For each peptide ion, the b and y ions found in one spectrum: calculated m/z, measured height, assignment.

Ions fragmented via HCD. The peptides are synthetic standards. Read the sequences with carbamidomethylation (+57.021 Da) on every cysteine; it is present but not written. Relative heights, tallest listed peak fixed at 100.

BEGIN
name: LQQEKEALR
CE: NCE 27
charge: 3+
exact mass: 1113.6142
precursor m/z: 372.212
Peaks
175.119 <41> "y1" / 242.150 <27> "b2" / 288.203 <23> "y2" / 308.692 <23> "y5 2+" /
359.240 <73> "y3" / 373.214 <9> "y6 2+" / 437.243 <27> "y7 2+" / 488.283 <100> "y4" /
501.272 <55> "y8 2+" / 616.378 <41> "y5" / 745.420 <32> "y6"
END

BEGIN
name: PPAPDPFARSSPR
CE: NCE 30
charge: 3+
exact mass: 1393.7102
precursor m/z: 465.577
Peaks
175.119 <1> "y1" / 195.113 <2> "b2" / 266.150 <3> "b3" / 446.236 <1> "y4" /
459.251 <100> "y8 2+" / 478.230 <17> "b5" / 516.765 <2> "y9 2+" / 565.291 <33> "y10 2+" /
600.810 <17> "y11 2+" / 649.336 <56> "y12 2+" / 917.495 <1> "y8"
END

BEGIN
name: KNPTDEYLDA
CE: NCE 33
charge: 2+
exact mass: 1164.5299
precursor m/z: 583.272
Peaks
205.082 <100> "y2" / 243.145 <12> "b2" / 318.166 <8> "y3" / 340.198 <1> "b3" /
343.161 <3> "b6 2+" / 441.246 <4> "b4" / 556.273 <13> "b5" / 685.315 <55> "b6" /
848.378 <81> "b7" / 923.399 <1> "y8" / 961.463 <19> "b8" / 1076.490 <7> "b9"
END

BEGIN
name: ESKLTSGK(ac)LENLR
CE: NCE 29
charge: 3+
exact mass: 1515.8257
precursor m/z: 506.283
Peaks
175.119 <9> "y1" / 288.203 <6> "y2" / 322.690 <11> "y5 2+" / 345.177 <2> "b3" /
402.246 <29> "y3" / 407.743 <7> "y6 2+" / 436.253 <2> "y7 2+" / 437.237 <4> "b8 2+" /
458.261 <3> "b4" / 479.769 <2> "y8 2+" / 531.289 <93> "y4" / 559.309 <4> "b5" /
644.373 <100> "y5" / 646.341 <2> "b6" / 650.883 <6> "y11 2+" / 694.399 <4> "y12 2+" /
814.478 <4> "y6" / 871.500 <3> "y7" / 873.468 <8> "b8" / 958.532 <1> "y8"
END

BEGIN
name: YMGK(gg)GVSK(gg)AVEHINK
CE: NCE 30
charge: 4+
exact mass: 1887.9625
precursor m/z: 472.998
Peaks
147.113 <31> "y1" / 214.119 <6> "y5 3+" / 256.153 <6> "y4 2+" / 261.156 <48> "y2" /
295.111 <21> "b2" / 370.208 <11> "y6 2+" / 374.240 <25> "y3" / 380.544 <6> "y9 3+" /
405.727 <15> "y7 2+" / 511.299 <29> "y4" / 513.286 <76> "y12 3+" / 526.796 <20> "y8 2+" /
532.294 <35> "y13 3+" / 570.312 <75> "y9 2+" / 575.974 <31> "y14 3+" / 619.846 <22> "y10 2+" /
640.341 <45> "y5" / 648.357 <100> "y11 2+" / 739.410 <38> "y6" / 769.426 <20> "y12 2+" /
797.937 <15> "y13 2+" / 810.447 <46> "y7"
END

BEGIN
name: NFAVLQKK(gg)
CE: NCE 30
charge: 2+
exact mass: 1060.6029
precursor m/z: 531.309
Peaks
261.156 <10> "y1" / 262.119 <78> "b2" / 333.156 <76> "b3" / 389.251 <28> "y2" /
432.224 <13> "b4" / 474.287 <11> "y7 2+" / 517.309 <21> "y3" / 630.393 <79> "y4" /
729.462 <70> "y5" / 800.499 <100> "y6"
END

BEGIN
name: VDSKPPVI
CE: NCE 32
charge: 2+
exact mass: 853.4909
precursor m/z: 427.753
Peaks
132.102 <15> "y1" / 215.103 <11> "b2" / 231.170 <2> "y2" / 264.145 <4> "b5 2+" /
302.135 <1> "b3" / 312.671 <11> "b6 2+" / 328.223 <7> "y3" / 425.276 <100> "y4" /
527.282 <6> "b5" / 553.371 <4> "y5" / 624.335 <7> "b6" / 640.403 <12> "y6" /
723.404 <5> "b7" / 755.430 <15> "y7"
END

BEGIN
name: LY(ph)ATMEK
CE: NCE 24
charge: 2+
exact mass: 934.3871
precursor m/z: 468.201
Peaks
147.113 <39> "y1" / 276.155 <15> "y2" / 357.121 <63> "b2" / 407.196 <13> "y3" /
428.158 <15> "b3" / 508.244 <19> "y4" / 529.206 <17> "b4" / 579.281 <100> "y5" /
660.246 <9> "b5" / 789.289 <7> "b6" / 822.310 <100> "y6"
END

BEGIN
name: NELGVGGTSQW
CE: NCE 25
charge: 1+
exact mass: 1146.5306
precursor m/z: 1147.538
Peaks
244.093 <9> "b2" / 333.156 <20> "y2" / 357.177 <11> "b3" / 414.198 <31> "b4" /
420.188 <11> "y3" / 513.267 <32> "b5" / 521.235 <7> "y4" / 570.288 <12> "b6" /
578.257 <16> "y5" / 627.310 <11> "b7" / 635.278 <100> "y6" / 728.357 <33> "b8" /
734.347 <27> "y7" / 791.368 <74> "y8" / 815.389 <16> "b9" / 904.452 <55> "y9" /
943.448 <37> "b10" / 1033.495 <6> "y10"
END

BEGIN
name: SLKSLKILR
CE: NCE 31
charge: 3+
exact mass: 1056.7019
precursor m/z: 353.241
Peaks
175.119 <53> "y1" / 201.123 <14> "b2" / 201.147 <4> "y3 2+" / 265.195 <7> "y4 2+" /
288.203 <69> "y2" / 321.737 <3> "y5 2+" / 329.218 <14> "b3" / 365.253 <19> "y6 2+" /
385.760 <1> "b7 2+" / 401.287 <100> "y3" / 416.250 <15> "b4" / 429.300 <60> "y7 2+" /
442.302 <6> "b8 2+" / 485.842 <12> "y8 2+" / 529.382 <32> "y4" / 642.466 <20> "y5" /
657.429 <2> "b6" / 729.498 <53> "y6" / 857.593 <1> "y7"
END

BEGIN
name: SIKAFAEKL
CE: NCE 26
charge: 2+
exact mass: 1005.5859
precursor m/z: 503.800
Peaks
132.102 <8> "y1" / 201.123 <24> "b2" / 260.197 <29> "y2" / 329.218 <5> "b3" /
389.239 <7> "y3" / 400.255 <19> "b4" / 403.742 <100> "y7 2+" / 438.253 <10> "b8 2+" /
460.277 <18> "y4" / 607.345 <29> "y5" / 618.361 <15> "b6" / 678.382 <67> "y6" /
747.404 <49> "b7" / 806.477 <84> "y7" / 875.499 <11> "b8"
END